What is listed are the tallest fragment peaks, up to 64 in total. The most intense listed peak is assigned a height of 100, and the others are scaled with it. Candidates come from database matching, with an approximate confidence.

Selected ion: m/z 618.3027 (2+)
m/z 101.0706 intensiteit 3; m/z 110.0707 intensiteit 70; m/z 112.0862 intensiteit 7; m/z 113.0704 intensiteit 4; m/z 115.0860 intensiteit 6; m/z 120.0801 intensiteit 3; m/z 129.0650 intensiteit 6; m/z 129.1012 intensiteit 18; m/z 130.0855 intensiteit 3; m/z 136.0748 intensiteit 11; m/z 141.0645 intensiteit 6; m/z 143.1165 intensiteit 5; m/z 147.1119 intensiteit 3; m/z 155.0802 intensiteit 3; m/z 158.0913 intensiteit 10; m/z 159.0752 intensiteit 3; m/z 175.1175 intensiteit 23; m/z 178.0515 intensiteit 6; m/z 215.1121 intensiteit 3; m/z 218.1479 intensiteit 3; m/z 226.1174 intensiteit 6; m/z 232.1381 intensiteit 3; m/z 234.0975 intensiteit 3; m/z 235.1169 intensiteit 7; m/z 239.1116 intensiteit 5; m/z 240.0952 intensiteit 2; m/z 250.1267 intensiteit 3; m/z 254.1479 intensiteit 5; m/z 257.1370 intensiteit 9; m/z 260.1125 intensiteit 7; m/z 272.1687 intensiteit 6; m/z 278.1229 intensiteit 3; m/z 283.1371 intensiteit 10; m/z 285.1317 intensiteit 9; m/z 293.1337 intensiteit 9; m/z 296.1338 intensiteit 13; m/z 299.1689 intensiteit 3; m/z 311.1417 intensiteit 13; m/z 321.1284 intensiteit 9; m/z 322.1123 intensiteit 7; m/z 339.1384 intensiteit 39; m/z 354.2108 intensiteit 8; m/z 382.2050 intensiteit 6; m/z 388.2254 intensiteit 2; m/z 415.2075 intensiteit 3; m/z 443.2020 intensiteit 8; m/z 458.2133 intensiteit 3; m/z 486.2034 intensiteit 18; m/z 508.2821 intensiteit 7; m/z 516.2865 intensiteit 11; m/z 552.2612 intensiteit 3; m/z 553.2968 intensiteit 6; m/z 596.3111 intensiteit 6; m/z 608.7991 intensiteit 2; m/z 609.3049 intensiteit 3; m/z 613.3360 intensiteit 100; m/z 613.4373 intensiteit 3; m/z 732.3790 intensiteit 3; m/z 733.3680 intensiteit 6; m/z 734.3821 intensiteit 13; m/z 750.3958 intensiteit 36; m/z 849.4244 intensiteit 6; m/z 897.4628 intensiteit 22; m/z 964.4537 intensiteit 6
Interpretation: GTLDDSVQTTAK 90%
Elemental formula: C50H86N14O22
Monoisotopic mass: 1234.6041 Da
Precursor mass error: -10.7 ppm
Intensity explained: 9%
Bond coverage: 5 of 11
Taxon: Streptomyces coelicolor
Neutral mass: 1234.591 Da
Peak labels: 147.11 y1, 218.15 y2, 849.42 y8, 964.45 y9, 159.08 b2, 129.10 y1-H2O, 130.09 y1-NH3, 141.06 b2-H2O, 254.15 b3-H2O, 609.30 prec-H2O 2+, 101.07 Q immonium

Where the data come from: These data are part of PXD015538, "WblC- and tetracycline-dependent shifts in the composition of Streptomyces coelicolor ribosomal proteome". Organism: Streptomyces coelicolor A3(2). Enzymatic digestion was performed using trypsin. Spectra from Q Exactive, fragmentation method HCD.